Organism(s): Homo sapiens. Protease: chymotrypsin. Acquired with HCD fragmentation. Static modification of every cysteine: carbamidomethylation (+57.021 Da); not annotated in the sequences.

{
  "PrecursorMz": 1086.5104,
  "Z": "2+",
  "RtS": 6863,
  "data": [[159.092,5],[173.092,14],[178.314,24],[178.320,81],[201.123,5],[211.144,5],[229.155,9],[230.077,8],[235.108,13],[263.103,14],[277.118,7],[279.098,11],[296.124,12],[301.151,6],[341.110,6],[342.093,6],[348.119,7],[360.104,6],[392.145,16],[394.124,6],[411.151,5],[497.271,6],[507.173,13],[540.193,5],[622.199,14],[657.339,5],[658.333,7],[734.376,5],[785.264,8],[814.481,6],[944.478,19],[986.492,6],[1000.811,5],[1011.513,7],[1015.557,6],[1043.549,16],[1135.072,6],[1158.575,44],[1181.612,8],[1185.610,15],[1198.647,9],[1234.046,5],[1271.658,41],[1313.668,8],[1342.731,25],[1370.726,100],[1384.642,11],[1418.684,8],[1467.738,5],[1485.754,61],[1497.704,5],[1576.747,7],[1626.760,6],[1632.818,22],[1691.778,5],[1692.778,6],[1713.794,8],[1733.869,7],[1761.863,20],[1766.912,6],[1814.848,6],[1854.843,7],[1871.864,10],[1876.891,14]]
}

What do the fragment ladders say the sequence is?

The precursor m/z of 1086.5104 at charge 2+ translates to a neutral mass of 2171.006 Da.

y ions, from the C-terminus, starting at water plus a proton (19.018):
y2 296.124: +277.106 = a gap that may be N + Y (this step gives no order)
y3 411.151: +115.027 = D
y4 540.193: +129.042 = E
y? 1384.642: +844.449 = a gap that this step does not resolve
y? 1626.760: +242.118 = a gap that may be E + L/I, or K + N, or N + Q (this step gives no order)
y? 1713.794: +87.034 = S
y? 1814.848: +101.054 = T
y? 1871.864: +57.016 = G
From the last y ion to the whole peptide (MH+): 300.15 = a gap that this step does not resolve

b ladder, starting at 1.007 for a proton, read from the N-terminus:
b2 173.092: +172.085 = a gap that may be A + T (this step gives no order)
b3 301.151: +128.059 = Q
b? 944.478: +643.327 = a gap that this step does not resolve
b? 1043.549: +99.071 = V
b? 1158.575: +115.026 = D
b? 1271.658: +113.083 = L/I
b? 1370.726: +99.068 = V
b? 1485.754: +115.028 = D
b? 1632.818: +147.064 = F
b? 1761.863: +129.045 = E
b? 1876.891: +115.028 = D
From the last b ion to the whole peptide (MH+, less water): 277.11 = a gap that may be N + Y (this step gives no order)

From b 944.478, y 1384.642 and the neutral mass: 156.10 = R

Combined: <172.085>QGTS<242.118>RVDLVDFED<277.106>. These steps give only the mass of each gap. Any L could be I.

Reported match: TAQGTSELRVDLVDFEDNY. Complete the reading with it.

Gap 172.085 -> TA (172.085)
Gap 242.118 -> EL (242.127)
Gap 277.106 -> NY (277.106)
Its calculated mass is 2171.002 Da, and the precursor gives 2171.006.

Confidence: 0.99
Peaks accounted for: [(296.124, "y2"), (411.151, "y3"), (540.193, "y4"), (1384.642, "y11"), (1626.760, "y13"), (1713.794, "y14"), (1814.848, "y15"), (1871.864, "y16"), (173.092, "b2"), (301.151, "b3"), (944.478, "b9"), (1043.549, "b10"), (1158.575, "b11"), (1271.658, "b12"), (1370.726, "b13"), (1485.754, "b14"), (1632.818, "b15"), (1761.863, "b16"), (1876.891, "b17"), (279.098, "y2-NH3"), (394.124, "y3-NH3"), (785.264, "y6-NH3"), (1854.843, "y16-NH3"), (1467.738, "b14-H2O"), (734.376, "b14-H2O^2+"), (1015.557, "a10"), (1342.731, "a13"), (1733.869, "a16"), (230.077, "DN internal"), (235.108, "DF-CO internal"), (263.103, "DF internal"), (277.118, "FE internal"), (392.145, "DFE internal"), (507.173, "DFED internal")]